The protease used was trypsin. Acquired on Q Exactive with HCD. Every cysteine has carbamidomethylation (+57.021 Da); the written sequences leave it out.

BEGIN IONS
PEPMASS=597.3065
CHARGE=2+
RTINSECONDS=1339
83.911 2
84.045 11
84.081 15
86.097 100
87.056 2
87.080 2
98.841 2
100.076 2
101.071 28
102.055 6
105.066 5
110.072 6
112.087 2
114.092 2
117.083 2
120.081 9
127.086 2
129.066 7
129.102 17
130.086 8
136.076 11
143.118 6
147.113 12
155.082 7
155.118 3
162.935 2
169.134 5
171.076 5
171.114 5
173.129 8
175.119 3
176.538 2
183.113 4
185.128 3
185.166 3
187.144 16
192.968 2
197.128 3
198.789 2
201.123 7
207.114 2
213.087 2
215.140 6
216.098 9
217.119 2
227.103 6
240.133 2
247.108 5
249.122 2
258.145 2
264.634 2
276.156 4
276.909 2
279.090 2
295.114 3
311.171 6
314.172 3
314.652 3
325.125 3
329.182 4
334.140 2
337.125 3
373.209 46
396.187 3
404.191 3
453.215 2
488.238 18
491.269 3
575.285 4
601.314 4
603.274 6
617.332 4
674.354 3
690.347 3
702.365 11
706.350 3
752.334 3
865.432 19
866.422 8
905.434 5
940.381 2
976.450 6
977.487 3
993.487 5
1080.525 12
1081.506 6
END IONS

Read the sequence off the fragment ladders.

At charge 2+, a precursor m/z of 597.3065 gives a neutral mass of 1192.598 Da.

y series, C-terminal end first, starting from the mass of water plus a proton (19.018):
y1 147.113: +128.095 = K
y2 276.156: +129.043 = E
y3 373.209: +97.053 = P
y4 488.238: +115.029 = D
y5 601.314: +113.076 = L/I
y6 702.365: +101.051 = T
y7 865.432: +163.067 = Y
y8 993.487: +128.055 = Q
y9 1080.525: +87.038 = S
Taking the last y ion from MH+ leaves 113.08 = L/I

b series from the N-terminal end, starting value H+ (1.007):
b2 201.123: +200.116 = maybe L/I + S, or T + V; order not shown
b3 329.182: +128.059 = Q

The spectrum is assigned to ISQYTIDPEK, calculated mass 1192.598 Da. Caveat: nothing in these steps tells L from I.

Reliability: near certain, 99%
Peak identities:
imm(E-H2O): 84.045
imm(K-NH3): 84.081
imm(L/I): 86.097
imm(Q): 101.071
imm(E): 102.055
y1-H2O: 129.102
y1-NH3: 130.086
imm(Y): 136.076
y1: 147.113
a2: 173.129
b2-H2O: 183.113
int. TI-CO: 187.144
int. TI-H2O: 197.128
b2: 201.123
int. DP: 213.087
int. TI: 215.140
int. SQ: 216.098
int. PE: 227.103
y2-H2O: 258.145
y2: 276.156
b3-H2O: 311.171
b3: 329.182
y3: 373.209
y4: 488.238
b5-H2O: 575.285
y5: 601.314
y6: 702.365
y7: 865.432
y8: 993.487
y9: 1080.525